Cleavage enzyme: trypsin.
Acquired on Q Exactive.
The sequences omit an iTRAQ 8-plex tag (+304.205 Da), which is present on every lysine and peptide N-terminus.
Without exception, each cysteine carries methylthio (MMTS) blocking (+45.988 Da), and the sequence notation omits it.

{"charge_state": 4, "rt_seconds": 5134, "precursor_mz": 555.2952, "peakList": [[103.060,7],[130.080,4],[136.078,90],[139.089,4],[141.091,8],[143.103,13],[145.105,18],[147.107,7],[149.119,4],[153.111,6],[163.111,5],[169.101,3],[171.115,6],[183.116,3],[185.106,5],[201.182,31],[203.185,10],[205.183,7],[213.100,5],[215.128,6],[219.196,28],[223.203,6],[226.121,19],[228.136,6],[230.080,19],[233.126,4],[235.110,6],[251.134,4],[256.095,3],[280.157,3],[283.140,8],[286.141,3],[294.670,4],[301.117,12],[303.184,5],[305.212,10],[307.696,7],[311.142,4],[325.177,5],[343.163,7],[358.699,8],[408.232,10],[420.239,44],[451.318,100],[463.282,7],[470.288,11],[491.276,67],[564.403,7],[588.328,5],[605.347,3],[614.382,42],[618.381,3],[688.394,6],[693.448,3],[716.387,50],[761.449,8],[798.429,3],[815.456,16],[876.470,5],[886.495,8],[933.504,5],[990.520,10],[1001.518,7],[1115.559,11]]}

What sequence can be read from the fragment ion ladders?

Taking the precursor at m/z 555.2952 with its charge of 4+, we get a neutral mass of 2217.152 Da.

y-ion series, C-terminus onward, starting at 19.018 (water plus a proton):
y1 451.318: +432.300 = K(+304.21)
y2 614.382: +163.064 = Y
y3 761.449: +147.067 = F
y4 876.470: +115.021 = D
y5 933.504: +57.034 = G
y6 990.520: +57.016 = G
Subtract the last y ion from the whole peptide (MH+): 1227.64 = residues left unassigned

b ladder, starting at 1.007 for a proton, read from the N-terminus:
b1 420.239: +419.232 = D with the terminal +304.21
b2 491.276: +71.037 = A
b3 588.328: +97.052 = P
b4 716.387: +128.059 = Q
b5 815.456: +99.069 = V
b6 886.495: +71.039 = A
b7 1001.518: +115.023 = D
b8 1115.559: +114.041 = N

Joining the ladders at b 1115.559 and y 990.520: 113.09 = L/I

Match = DAPQVADNLGGDFYK, mass (calc.) = 2217.153 Da. The masses do not tell L from I, so that choice is not read from the ladders.

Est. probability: 0.99
Fragment annotation: 451.318 (y1); 614.382 (y2); 307.696 (y2++); 761.449 (y3); 876.470 (y4); 933.504 (y5); 990.520 (y6); 420.239 (b1); 491.276 (b2); 588.328 (b3); 716.387 (b4); 815.456 (b5); 886.495 (b6); 1001.518 (b7); 1115.559 (b8); 798.429 (b5-NH3); 463.282 (a2); 688.394 (a4); 228.136 (int(QV)); 286.141 (int(VAD)); 311.142 (int(FY)); 343.163 (int(DNL)); 305.212 (whole tag)